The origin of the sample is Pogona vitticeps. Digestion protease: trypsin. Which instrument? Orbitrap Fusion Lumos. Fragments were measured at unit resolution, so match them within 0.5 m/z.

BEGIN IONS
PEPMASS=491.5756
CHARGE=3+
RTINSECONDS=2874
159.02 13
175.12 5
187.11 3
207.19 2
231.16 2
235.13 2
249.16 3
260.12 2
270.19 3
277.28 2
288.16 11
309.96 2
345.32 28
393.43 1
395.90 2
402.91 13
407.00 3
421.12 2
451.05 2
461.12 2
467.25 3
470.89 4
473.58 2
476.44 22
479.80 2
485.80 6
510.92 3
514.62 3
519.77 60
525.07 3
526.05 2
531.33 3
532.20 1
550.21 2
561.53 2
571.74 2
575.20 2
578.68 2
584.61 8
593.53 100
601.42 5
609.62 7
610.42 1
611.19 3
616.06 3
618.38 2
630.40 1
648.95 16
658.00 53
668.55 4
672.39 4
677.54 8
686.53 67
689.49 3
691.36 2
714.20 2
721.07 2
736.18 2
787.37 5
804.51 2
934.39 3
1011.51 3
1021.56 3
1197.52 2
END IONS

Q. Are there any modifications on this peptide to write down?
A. No modification to report.

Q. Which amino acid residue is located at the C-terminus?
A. Arginine, written R.

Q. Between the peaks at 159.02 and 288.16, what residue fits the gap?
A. The spacing comes out at 129.14. That corresponds to glutamate (E), residue mass 129.04.

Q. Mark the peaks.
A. y1 +R at 175.12 | y4 +TVR at 531.33 | y5 +S at 618.38 | y6 +A at 689.49 | y6^2 at 345.32 | y7 +D at 804.51 | y7^2 at 402.91 | y8^2 +F at 476.44 | y9^2 +S at 519.77 | y10^2 +F at 593.53 | y11^2 +E at 658.00 | y12^2 +G at 686.53 | b2 +TG at 159.02 | b3 +E at 288.16 | y5-NH3 at 601.42 | y6-NH3 at 672.39 | y7-NH3 at 787.37 | y9-H2O^2 at 510.92 | y11-H2O^2 at 648.95 | y12-H2O^2 at 677.54 | b3-H2O at 270.19 | parent-H2O^3 at 485.80

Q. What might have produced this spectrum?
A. TGEFSFDASTVRR [99%]

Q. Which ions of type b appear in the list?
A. b2 and b3.